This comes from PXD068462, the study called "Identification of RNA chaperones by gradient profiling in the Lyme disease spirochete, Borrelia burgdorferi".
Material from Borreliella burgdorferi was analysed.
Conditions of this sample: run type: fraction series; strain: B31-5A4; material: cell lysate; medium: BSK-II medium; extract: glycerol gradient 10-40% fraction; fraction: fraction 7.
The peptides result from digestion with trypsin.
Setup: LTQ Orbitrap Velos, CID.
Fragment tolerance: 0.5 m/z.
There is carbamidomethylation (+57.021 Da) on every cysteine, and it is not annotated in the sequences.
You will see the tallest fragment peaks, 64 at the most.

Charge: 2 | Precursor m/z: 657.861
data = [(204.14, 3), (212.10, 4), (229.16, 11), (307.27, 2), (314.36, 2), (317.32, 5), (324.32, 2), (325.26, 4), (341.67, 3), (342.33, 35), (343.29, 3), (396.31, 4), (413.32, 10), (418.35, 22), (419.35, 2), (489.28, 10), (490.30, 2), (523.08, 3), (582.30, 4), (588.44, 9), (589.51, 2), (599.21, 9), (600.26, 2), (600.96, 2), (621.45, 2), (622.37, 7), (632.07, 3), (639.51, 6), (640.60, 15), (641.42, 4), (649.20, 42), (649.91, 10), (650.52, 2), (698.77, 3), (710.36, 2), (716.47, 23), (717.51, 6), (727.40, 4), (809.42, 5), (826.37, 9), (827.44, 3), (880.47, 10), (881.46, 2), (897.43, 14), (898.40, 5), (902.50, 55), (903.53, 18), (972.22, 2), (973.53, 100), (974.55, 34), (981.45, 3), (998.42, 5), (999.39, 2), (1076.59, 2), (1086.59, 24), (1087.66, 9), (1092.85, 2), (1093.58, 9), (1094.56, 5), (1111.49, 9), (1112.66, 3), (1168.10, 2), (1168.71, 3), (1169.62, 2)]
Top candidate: NNIAWQVATLGK, 99%
Cleavages seen: 11 of 11 | Species: Borreliella burgdorferi | Stretches of unproven order: none
Fragment ions: y2 at 204.14, y3 at 317.32, y4 at 418.35, y5 at 489.28, y6 at 588.44, y7 at 716.47, y8 at 902.50, y9 at 973.53, y10 at 1086.59, y11 2+ at 600.96, b2 at 229.16, b3 at 342.33, b4 at 413.32, b5 at 599.21, b6 at 727.40, b7 at 826.37, b8 at 897.43, b9 at 998.42, b10 at 1111.49, b11 at 1168.71, b2-NH3 at 212.10, b3-NH3 at 325.26, b4-NH3 at 396.31, b5-NH3 at 582.30, b6-NH3 at 710.36, b7-NH3 at 809.42, b8-NH3 at 880.47, b9-NH3 at 981.45, b10-H2O at 1093.58, precursor-H2O 2+ at 649.20, y4 13C at 419.35, y5 13C at 490.30, y6 13C at 589.51, b5 13C at 600.26, y7 13C at 717.51, b7 13C at 827.44, b8-NH3 13C at 881.46, b8 13C at 898.40, y8 13C at 903.53, y9 13C at 974.55, b9 13C at 999.39, y10 13C at 1087.66, b10 13C at 1112.66, b11 13C at 1169.62